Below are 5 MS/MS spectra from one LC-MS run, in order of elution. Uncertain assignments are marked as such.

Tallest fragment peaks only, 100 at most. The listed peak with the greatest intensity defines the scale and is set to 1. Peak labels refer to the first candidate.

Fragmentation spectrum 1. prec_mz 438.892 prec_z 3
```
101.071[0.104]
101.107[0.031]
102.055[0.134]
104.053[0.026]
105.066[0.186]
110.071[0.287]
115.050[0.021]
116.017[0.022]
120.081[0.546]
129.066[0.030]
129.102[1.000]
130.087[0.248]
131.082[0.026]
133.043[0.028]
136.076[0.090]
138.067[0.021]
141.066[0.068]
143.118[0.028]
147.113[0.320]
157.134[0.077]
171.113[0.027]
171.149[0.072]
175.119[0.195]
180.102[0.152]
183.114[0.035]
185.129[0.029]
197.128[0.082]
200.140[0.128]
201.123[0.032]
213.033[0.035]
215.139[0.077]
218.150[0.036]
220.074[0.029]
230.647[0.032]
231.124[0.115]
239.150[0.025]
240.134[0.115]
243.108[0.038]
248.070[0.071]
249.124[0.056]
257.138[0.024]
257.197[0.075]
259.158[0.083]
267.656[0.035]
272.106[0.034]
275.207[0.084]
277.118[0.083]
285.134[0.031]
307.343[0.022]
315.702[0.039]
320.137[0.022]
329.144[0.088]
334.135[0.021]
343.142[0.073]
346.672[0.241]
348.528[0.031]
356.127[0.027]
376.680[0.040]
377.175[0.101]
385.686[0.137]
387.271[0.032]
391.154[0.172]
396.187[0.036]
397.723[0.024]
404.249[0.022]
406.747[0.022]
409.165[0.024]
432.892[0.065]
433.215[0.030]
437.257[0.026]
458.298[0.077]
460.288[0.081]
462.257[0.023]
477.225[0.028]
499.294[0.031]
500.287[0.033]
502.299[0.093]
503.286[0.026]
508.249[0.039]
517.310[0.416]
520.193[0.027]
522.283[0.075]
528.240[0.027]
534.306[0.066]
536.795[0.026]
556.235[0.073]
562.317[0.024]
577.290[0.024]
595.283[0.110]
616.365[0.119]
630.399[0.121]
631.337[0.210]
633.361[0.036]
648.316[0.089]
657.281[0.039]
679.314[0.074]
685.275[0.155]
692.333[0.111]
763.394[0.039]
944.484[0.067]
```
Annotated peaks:
y1 +K	147.11
y2 +K	275.21
y4 +GQ	460.29
y4++	230.65
y5 +G	517.31
y5++	259.16
y6 +L	630.40
y6++	315.70
y9++ +HFE	522.28
y9+++	348.53
b2 +C(+39.99)K	272.11
b3 +H	409.17
b4 +F	556.24
b5 +E	685.28
b5++	343.14
y1-H2O	129.10
y1-NH3	130.09
y2-H2O	257.20
y5-NH3	500.29
b3-H2O	391.15
b5-H2O++	334.14
a1	116.02
a4	528.24
a5	657.28
prec-H2O+++	432.89
prec-NH3+++	433.22
internal GGQ	243.11
imm(Q)	101.07
imm(K)	101.11
imm(E)	102.06
imm(H)	110.07
imm(F)	120.08
Proposed sequence: C(+39.99)KHFELGGQKK (medium)

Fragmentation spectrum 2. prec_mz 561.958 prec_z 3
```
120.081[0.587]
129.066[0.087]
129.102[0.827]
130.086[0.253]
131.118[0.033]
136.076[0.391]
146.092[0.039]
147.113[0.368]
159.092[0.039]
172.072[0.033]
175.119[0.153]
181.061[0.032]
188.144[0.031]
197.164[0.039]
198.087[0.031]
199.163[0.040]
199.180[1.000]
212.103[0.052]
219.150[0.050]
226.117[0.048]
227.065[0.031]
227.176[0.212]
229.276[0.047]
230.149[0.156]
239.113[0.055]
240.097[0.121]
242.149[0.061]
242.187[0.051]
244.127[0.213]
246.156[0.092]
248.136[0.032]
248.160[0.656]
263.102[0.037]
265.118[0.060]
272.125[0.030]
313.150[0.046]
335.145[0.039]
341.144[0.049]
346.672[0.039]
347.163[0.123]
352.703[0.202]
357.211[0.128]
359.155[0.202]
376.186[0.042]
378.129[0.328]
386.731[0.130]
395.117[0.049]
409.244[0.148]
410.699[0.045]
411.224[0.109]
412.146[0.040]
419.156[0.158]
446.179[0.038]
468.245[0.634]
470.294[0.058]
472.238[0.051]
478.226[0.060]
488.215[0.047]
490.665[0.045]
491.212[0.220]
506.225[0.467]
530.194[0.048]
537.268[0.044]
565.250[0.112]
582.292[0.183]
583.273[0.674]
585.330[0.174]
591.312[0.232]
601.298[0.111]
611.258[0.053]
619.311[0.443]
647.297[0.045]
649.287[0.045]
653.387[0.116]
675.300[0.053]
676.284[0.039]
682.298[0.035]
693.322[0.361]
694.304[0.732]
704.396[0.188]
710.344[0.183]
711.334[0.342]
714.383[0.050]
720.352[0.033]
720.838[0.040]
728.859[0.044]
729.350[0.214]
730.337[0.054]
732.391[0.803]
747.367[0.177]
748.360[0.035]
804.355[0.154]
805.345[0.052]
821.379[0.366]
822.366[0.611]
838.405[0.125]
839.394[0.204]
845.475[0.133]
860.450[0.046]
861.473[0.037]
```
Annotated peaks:
y1 +K	147.11
y2 +T	248.16
y3 +Y	411.22
y4 +G	468.25
y5 +N(+0.98)	583.27
y6 +Q	711.33
y7 +Q	839.39
y12++	729.35
b2 +II	227.18
b4 +KD	470.29
b5 +D	585.33
b6 +F	732.39
b7 +L	845.48
y1-H2O	129.10
y1-NH3	130.09
y2-H2O	230.15
y6-H2O	693.32
y6-NH3	694.30
y6-H2O++	347.16
y7-H2O	821.38
y7-NH3	822.37
y12-H2O++	720.35
y12-NH3++	720.84
b6-H2O	714.38
b12-NH3++	710.34
a2	199.18
a6	704.40
internal LQ	242.15
internal IK	242.19
internal KD	244.13
internal DF	263.10
internal YT	265.12
internal IKD	357.21
internal KDD	359.16
internal DFL	376.19
internal DDF	378.13
internal IKDD	472.24
internal DDFL	491.21
internal KDDF	506.23
imm(F)	120.08
imm(Y)	136.08
Proposed sequence: IIKDDFLQQN(+0.98)GYTK (high)
Molecular formula: C76H118N18O25; Source protein: V-type proton ATPase catalytic subunit A (vha-13, Q9XW92)

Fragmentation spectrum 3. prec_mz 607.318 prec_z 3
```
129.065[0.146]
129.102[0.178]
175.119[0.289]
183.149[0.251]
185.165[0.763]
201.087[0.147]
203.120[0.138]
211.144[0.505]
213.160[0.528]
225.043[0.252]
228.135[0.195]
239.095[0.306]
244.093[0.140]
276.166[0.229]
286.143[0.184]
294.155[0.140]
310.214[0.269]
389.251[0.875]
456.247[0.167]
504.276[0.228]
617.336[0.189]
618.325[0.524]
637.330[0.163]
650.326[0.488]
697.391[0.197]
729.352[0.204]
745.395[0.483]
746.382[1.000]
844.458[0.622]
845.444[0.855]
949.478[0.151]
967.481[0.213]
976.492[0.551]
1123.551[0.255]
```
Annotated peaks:
y1 +R	175.12
y2 +T	276.17
y3 +L	389.25
y4 +N(+0.98)	504.28
y5 +N	618.33
y6 +Q	746.38
y7 +V	845.44
y8 +M	976.49
y9 +F	1123.55
b2 +IV	213.16
b7	697.39
b8 +F	844.46
y6-NH3	729.35
a2	185.17
internal VQ	228.14
internal GDL	286.14
Proposed sequence: IVGDLAQFMVQNN(+0.98)LTR (high)
Molecular formula: C79H130N22O25S; Source protein: Pyruvate carboxylase 1 (pyc-1, O17732)

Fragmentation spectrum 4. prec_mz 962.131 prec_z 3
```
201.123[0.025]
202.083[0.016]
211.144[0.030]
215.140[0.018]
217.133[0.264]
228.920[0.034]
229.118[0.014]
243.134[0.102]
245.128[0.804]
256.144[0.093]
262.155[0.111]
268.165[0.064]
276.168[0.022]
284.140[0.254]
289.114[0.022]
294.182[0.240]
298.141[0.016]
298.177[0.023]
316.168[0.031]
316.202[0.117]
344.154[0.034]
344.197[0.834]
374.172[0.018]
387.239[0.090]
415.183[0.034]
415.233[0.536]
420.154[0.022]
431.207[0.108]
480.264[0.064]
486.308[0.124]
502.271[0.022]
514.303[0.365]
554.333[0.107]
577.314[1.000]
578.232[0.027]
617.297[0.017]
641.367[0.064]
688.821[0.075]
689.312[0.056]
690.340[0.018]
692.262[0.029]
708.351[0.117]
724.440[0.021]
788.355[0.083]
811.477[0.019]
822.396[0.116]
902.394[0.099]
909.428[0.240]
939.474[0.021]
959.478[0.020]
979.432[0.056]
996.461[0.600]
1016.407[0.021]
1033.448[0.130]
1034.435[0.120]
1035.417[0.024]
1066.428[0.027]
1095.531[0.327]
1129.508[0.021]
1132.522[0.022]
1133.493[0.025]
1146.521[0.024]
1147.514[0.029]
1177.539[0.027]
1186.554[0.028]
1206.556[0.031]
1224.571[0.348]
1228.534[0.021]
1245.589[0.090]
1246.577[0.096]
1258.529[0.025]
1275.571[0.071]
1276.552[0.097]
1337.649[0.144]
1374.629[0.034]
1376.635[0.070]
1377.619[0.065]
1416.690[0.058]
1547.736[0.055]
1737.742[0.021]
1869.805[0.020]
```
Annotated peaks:
y2 +FK	294.18
y3 +W	480.26
y4 +P	577.31
y5 +M	708.35
y6 +N	822.40
y7 +S	909.43
y8 +S	996.46
y9 +V	1095.53
y10 +E	1224.57
y11 +L	1337.65
y16	1869.81
b3 +AVP	268.17
b4 +F	415.23
b5 +V	514.30
b7 +PI	724.44
b8 +S	811.48
b14	1416.69
b15 +M	1547.74
y2-H2O	276.17
y8-NH3	979.43
y10-H2O	1206.56
y15-NH3	1737.74
y21-NH3++	1177.54
a4	387.24
a5	486.31
internal IS	201.12
internal SN	202.08
internal PI	211.14
internal LE-CO	215.14
internal PF-CO	217.13
internal EV	229.12
internal LE	243.13
internal PF	245.13
internal PW-CO	256.14
internal PW	284.14
internal SSN	289.11
internal PIS	298.18
internal VPF	344.20
internal MLE	374.17
internal MPW	415.18
internal SSNM	420.15
internal PWF	431.21
internal PFVPI	554.33
internal PISGFN(+0.98)	617.30
internal PFVPIS	641.37
Proposed sequence: AVPFVPISGFN(+0.98)GDNMLEVSSNMPWFK (medium) / AVPFVPISGFNGDN(+0.98)MLEVSSNMPWFK (very low)
Source protein: Elongation factor 1-alpha (eef-1A.1, P53013)

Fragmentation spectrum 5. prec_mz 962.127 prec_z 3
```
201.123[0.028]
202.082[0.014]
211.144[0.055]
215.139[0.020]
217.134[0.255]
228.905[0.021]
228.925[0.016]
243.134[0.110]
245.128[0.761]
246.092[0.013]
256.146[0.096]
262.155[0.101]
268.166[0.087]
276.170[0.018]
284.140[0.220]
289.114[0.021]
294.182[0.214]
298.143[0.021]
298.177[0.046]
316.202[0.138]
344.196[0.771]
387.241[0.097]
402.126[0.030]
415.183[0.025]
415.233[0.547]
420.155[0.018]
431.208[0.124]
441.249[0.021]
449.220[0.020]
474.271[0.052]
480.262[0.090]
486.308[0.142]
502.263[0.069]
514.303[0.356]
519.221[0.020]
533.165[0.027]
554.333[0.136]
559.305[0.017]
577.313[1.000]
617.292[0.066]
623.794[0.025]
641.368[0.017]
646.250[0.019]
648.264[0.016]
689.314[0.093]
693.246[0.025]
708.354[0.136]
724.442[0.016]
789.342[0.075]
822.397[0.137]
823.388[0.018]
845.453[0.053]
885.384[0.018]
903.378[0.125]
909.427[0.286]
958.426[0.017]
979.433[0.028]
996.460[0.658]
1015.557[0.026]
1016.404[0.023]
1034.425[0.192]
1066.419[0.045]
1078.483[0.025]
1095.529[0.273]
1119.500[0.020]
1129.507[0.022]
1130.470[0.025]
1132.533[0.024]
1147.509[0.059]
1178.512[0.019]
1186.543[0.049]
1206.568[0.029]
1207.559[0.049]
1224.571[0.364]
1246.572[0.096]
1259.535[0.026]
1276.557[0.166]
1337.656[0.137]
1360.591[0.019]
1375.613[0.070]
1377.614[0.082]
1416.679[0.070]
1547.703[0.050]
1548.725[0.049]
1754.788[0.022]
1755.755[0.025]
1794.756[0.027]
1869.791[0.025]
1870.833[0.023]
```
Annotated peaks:
y2 +FK	294.18
y3 +W	480.26
y4 +P	577.31
y5 +M	708.35
y6 +N	822.40
y7 +S	909.43
y8 +S	996.46
y9 +V	1095.53
y10 +E	1224.57
y11 +L	1337.66
y15	1754.79
b3 +AVP	268.17
b4 +F	415.23
b5 +V	514.30
b7 +PI	724.44
b10 +SGF	1015.56
b14	1416.68
y2-H2O	276.17
y4-H2O	559.31
y8-NH3	979.43
y10-H2O	1206.57
a4	387.24
a5	486.31
internal IS	201.12
internal SN	202.08
internal PI	211.14
internal LE-CO	215.14
internal PF-CO	217.13
internal LE	243.13
internal PF	245.13
internal NM	246.09
internal PW-CO	256.15
internal PW	284.14
internal SSN	289.11
internal PIS	298.18
internal VPF	344.20
internal N(+0.98)GDN	402.13
internal SSNM	420.16
internal PWF	431.21
internal PFVP	441.25
internal PISGF	502.26
internal PFVPI	554.33
internal PISGFN(+0.98)	617.29
internal PFVPIS	641.37
Proposed sequence: AVPFVPISGFN(+0.98)GDNMLEVSSNMPWFK (fairly high) / AVPFVPISGFNGDN(+0.98)MLEVSSNMPWFK (very low)
Molecular formula: C133H194N30O38S2; Source protein: Elongation factor 1-alpha (eef-1A.1, P53013)

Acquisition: Material from Caenorhabditis elegans was analysed. Young adult worms sonicated in PTS buffer; biotinylated proteins enriched on streptavidin agarose; reduced, alkylated, trypsin digested, detergent removed, C18 desalted. The sample: material: whole animals, neuronal proteins labelled by TurboID; genotype: pkc-1(nj3) loss of function; pan-neuronal TurboID; time: young adult; extract: streptavidin-enriched proteins, total peptides. The protein sample was treated with trypsin for digestion. The instrument in this experiment was Q Exactive HF; ions were fragmented by HCD.